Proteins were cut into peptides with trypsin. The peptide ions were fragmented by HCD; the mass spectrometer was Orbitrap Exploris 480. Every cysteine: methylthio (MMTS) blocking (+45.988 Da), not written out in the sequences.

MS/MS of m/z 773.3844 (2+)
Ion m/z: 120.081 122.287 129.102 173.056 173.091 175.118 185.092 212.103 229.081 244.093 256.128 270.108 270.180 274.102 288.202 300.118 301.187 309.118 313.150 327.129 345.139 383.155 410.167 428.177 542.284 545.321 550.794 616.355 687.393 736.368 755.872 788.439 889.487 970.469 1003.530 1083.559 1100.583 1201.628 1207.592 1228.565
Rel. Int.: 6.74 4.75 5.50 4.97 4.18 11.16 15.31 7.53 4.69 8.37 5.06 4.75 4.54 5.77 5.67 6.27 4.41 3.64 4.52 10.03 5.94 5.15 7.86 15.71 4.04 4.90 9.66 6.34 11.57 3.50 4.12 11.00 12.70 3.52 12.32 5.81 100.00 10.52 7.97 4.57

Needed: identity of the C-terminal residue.
That is arginine (R).

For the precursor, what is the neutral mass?
Applying (m/z − 1.00728) × 2 yields 1544.754 Da.

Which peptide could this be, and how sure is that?
GDATTPNTTAAALWR (0.99)

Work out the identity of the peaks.
175.118: y1, 545.321: y4, 616.355: y5, 687.393: y6, 788.439: y7, 889.487: y8, 1003.530: y9, 1100.583: y10, 550.794: y10 2+, 1201.628: y11, 173.056: b2, 244.093: b3, 345.139: b4, 1083.559: y10-NH3, 542.284: y10-NH3 2+, 736.368: y14-NH3 2+, 327.129: b4-H2O, 428.177: b5-H2O, 173.091: AT internal, 212.103: PN internal, 313.150: TPN internal

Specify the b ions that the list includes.
b2, b3 and b4.

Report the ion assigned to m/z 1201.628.
m/z 1201.628 is due to y11, that is, the last 11 residues (TPNTTAAALWR), charge 1+.

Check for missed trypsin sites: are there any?
None present.

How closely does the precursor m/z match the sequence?
The error is -2.6 ppm, given a calculated m/z of 773.3864.